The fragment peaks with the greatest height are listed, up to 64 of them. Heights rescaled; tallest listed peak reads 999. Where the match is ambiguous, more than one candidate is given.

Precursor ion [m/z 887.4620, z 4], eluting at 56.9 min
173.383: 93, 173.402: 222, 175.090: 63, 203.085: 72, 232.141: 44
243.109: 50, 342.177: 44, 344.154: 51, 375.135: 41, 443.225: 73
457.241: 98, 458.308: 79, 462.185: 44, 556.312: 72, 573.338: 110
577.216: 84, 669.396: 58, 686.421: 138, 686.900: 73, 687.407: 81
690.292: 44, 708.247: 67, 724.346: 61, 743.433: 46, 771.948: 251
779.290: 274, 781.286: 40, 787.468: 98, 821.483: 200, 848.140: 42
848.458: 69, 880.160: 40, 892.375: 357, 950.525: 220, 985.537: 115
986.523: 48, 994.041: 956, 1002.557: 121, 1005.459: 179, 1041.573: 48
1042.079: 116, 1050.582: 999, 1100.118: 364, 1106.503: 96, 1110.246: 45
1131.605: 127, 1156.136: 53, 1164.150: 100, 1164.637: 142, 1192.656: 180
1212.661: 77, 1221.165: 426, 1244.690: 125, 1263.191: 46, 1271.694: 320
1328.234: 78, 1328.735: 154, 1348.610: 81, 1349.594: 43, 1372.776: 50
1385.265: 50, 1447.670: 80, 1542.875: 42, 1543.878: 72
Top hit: AMMQDMAILTGGQVISEEVGLKLENTTLDLLGR
ID confidence: 99%
Mods: none
Formula: C151H260N40O51S3
Monoisotopic mass: 3545.8143 Da
Share of listed intensity explained: 87%
Backbone bonds with an ion: 26 of 32
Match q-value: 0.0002
Protein: Chaperonin GroEL (groL2, A0A0D8FWT3)
Measured neutral mass: 3545.819 Da
Order taken from the database: A1-M2, M3-Q4, N25-T26, G32-R33
Peak assignments: {"232.141": "y2", "458.308": "y4", "573.338": "y5", "686.421": "y6", "787.468": "y7", "1002.557": "y9", "1131.605": "y10", "1244.690": "y11", "1372.776": "y12", "686.900": "y12 2+", "743.433": "y13 2+", "1542.875": "y14", "771.948": "y14 2+", "821.483": "y15 2+", "950.525": "y17 2+", "994.041": "y18 2+", "1050.582": "y19 2+", "1100.118": "y20 2+", "1164.150": "y21 2+", "1192.656": "y22 2+", "1221.165": "y23 2+", "1271.694": "y24 2+", "848.140": "y24 3+", "1328.234": "y25 2+", "203.085": "b2", "462.185": "b4", "577.216": "b5", "708.247": "b6", "779.290": "b7", "892.375": "b8", "1005.459": "b9", "1106.503": "b10", "1348.610": "b13", "1447.670": "b14", "556.312": "y5-NH3", "669.396": "y6-NH3", "985.537": "y9-NH3", "1041.573": "y19-H2O 2+", "1042.079": "y19-NH3 2+", "1212.661": "y23-NH3 2+", "1263.191": "y24-NH3 2+", "175.090": "a2", "243.109": "int(GGQ)", "342.177": "int(GGQV)", "375.135": "int(MQD)", "687.407": "y12 2+ isotope", "1328.735": "y25 2+ isotope", "1543.878": "y14 isotope"}

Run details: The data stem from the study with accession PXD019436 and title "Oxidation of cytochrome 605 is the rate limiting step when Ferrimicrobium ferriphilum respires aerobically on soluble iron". Sampled organism(s): Ferrimicrobium acidiphilum DSM 19497. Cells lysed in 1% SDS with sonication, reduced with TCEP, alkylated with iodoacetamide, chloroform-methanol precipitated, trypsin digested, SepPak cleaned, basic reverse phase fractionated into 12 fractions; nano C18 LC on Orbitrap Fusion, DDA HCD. The sample: run type: fraction series; strain: DSM 19497; material: cells; fraction: basic reverse phase fraction 03. The proteins had been digested by trypsin. Acquisition details: instrument Orbitrap Fusion, fragmentation HCD.